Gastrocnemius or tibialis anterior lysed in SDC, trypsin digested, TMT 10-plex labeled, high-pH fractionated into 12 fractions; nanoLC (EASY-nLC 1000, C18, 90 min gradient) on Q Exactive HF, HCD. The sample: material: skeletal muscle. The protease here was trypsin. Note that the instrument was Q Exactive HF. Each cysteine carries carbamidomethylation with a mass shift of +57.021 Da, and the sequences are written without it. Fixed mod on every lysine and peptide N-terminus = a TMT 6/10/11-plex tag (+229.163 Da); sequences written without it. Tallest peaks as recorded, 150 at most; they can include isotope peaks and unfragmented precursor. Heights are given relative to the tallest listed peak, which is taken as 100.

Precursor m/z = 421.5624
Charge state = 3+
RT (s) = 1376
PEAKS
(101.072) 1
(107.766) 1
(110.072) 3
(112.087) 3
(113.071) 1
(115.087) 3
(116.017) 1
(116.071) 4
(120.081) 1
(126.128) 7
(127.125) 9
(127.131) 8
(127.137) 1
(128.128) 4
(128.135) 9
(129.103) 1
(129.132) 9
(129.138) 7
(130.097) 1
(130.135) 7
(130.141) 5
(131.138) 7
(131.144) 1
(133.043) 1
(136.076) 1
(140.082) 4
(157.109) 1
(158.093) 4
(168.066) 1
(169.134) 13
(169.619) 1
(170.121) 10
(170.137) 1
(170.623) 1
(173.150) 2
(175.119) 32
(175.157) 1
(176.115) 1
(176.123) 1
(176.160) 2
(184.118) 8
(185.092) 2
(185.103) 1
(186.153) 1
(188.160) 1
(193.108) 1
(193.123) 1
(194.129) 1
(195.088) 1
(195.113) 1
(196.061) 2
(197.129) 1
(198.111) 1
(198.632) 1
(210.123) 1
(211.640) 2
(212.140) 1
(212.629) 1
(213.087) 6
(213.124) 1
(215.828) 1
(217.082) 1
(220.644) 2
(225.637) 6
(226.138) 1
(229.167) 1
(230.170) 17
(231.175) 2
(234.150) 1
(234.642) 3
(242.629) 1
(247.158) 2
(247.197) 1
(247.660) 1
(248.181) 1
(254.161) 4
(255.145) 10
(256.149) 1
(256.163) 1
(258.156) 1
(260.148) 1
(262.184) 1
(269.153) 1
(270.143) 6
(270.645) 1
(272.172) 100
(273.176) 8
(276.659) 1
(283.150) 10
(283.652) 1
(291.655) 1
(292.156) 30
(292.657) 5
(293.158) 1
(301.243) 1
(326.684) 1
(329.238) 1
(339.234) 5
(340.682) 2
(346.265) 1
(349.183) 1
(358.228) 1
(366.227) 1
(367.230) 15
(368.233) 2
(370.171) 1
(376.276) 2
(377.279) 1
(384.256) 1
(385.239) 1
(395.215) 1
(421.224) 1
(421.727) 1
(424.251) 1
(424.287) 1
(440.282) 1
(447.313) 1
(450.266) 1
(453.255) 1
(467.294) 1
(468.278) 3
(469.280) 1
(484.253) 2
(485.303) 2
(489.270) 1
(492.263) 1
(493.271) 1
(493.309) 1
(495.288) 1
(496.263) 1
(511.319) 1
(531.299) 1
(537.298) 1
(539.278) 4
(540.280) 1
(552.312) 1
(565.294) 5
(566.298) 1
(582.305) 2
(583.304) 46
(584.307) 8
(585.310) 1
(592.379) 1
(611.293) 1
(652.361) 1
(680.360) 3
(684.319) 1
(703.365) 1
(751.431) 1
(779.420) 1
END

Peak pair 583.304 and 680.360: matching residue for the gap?
The residue matching the gap of 97.056 is proline (P), residue mass 97.053.

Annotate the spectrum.
110.07 -> Imm-H; 112.09 -> Imm-R-NH3; 126.13 -> reporter; 127.13 -> reporter; 127.13 -> reporter; 127.14 -> reporter; 128.13 -> reporter; 128.14 -> reporter; 129.13 -> reporter; 129.14 -> reporter; 130.14 -> reporter; 130.14 -> reporter; 131.14 -> reporter; 131.14 -> reporter; 157.11 -> y(1)-H2O; 158.09 -> y(1)-NH3; 169.13 -> int PV-CO; 170.14 -> int PV-CO+i; 175.12 -> y(1); 176.12 -> y(1)+i; 184.12 -> b(1)^2; 185.09 -> int DP-CO; 197.13 -> int PV; 213.09 -> int DP; 217.08 -> int TD; 225.64 -> b(2)-H2O^2; 226.14 -> b(2)-H2O^2+i; 230.17 -> tag ion; 231.18 -> tag ion+i; 234.64 -> b(2)^2; 242.63 -> y(4)^2; 254.16 -> y(2)-H2O; 255.15 -> y(2)-NH3; 256.15 -> y(2)-NH3+i; 272.17 -> y(2); 273.18 -> y(2)+i; 283.15 -> b(3)-H2O^2; 283.65 -> b(3)-H2O^2+i; 292.16 -> b(3)^2; 292.66 -> b(3)^2+i; 293.16 -> b(3)^2+2i; 339.23 -> a(1); 340.68 -> b(4)^2; 367.23 -> b(1); 368.23 -> b(1)+i; 370.17 -> y(3)-NH3; 440.28 -> a(2); 450.27 -> b(2)-H2O; 468.28 -> b(2); 469.28 -> b(2)+i; 484.25 -> y(4); 565.29 -> b(3)-H2O; 566.30 -> b(3)-H2O+i; 583.30 -> b(3); 584.31 -> b(3)+i; 585.31 -> b(3)+2i; 652.36 -> a(4); 680.36 -> b(4); 751.43 -> a(5); 779.42 -> b(5)

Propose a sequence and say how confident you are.
HTDPVPDPR (99%)